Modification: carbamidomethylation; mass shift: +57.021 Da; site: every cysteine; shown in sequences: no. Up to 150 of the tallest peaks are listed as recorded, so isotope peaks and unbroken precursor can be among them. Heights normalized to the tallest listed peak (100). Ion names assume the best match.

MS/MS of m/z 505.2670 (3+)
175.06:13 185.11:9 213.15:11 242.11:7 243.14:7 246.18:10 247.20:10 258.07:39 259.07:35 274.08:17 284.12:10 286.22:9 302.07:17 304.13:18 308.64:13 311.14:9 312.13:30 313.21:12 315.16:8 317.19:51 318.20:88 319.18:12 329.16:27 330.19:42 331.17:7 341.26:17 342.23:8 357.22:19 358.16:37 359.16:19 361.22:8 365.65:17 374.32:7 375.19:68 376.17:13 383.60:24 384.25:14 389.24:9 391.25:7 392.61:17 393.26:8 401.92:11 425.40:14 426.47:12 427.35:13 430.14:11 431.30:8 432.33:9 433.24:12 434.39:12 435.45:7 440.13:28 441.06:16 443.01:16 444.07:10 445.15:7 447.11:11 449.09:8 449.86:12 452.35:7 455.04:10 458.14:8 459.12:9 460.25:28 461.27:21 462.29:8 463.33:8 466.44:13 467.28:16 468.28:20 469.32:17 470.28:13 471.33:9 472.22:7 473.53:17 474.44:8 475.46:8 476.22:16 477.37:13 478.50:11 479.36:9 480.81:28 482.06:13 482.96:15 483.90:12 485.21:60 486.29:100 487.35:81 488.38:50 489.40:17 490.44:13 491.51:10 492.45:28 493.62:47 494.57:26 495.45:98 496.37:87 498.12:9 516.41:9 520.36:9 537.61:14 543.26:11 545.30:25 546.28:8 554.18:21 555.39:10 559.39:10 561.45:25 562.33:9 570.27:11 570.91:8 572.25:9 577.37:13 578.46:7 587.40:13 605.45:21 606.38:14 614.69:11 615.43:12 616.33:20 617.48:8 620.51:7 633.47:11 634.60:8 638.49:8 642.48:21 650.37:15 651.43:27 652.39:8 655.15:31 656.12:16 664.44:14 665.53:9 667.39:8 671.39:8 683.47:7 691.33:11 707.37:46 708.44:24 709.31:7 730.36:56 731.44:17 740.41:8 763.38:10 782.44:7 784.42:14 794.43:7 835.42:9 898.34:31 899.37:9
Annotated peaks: y1 175.06, y2 304.13, y3 375.19, y5 616.33, y6 730.36, y6++ 365.65, y7++ 430.14, y8++ 480.81, y9++ 537.61, y10++ 587.40, y11++ 651.43, b2 213.15, b3 341.26, b4 440.13, b5 554.18, b6 655.15, b7 784.42, b8 898.34, b8++ 449.86, b10++ 570.27, a2 185.11, y3 isotope 376.17, y5 isotope 617.48, b6 isotope 656.12, y6 isotope 731.44, b8 isotope 899.37
Top candidate: VLQVNTENLQAER, probability 99%
Monoisotopic mass: 1512.7896 Da
Matched intensity: 20%

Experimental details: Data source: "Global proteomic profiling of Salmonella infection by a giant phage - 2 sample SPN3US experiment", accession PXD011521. Digestion: trypsin. The peptides were measured on LTQ Orbitrap Velos. MS2 resolution: low (0.5 m/z tolerance).